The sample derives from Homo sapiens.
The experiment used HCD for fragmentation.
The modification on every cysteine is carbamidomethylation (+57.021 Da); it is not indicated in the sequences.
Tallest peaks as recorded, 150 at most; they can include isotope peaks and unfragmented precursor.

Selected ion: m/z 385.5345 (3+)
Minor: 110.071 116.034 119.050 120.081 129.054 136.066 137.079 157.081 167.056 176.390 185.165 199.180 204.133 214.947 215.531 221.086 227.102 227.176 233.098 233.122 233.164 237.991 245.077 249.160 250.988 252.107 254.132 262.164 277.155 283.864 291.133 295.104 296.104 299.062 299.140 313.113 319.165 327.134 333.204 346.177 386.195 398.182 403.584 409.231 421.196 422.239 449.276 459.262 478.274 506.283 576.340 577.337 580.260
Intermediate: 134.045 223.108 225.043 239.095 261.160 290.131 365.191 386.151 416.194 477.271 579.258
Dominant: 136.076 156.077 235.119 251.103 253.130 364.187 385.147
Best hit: SYLLVYYPH (prob. 0.99)
Theoretical neutral mass: 1153.5808 Da
Precursor error: +0.8 ppm
Matched intensity: 65%
Bonds covered: 7 of 8
Taxon: Homo sapiens
What each peak is:
m/z 110.071: H immonium
m/z 136.076: Y immonium
m/z 137.079: Y immonium iso1
m/z 156.077: y_1
m/z 157.081: y_1 iso1
m/z 199.180: internal LL-CO
m/z 223.108: a_2
m/z 227.176: internal LL
m/z 235.119: y_2-H2O
m/z 249.160: internal YL-CO
m/z 251.103: b_2
m/z 252.107: b_2 iso1
m/z 253.130: y_2
m/z 254.132: y_2 iso1
m/z 277.155: internal YL
m/z 290.131: y_4^2+
m/z 299.140: internal YY-CO
m/z 327.134: internal YY
m/z 346.177: b_3-H2O
m/z 364.187: b_3
m/z 365.191: b_3 iso1
m/z 398.182: y_3-H2O
m/z 416.194: y_3
m/z 449.276: a_4
m/z 459.262: b_4-H2O
m/z 477.271: b_4
m/z 478.274: b_4 iso1
m/z 576.340: b_5
m/z 579.258: y_4
m/z 580.260: y_4 iso1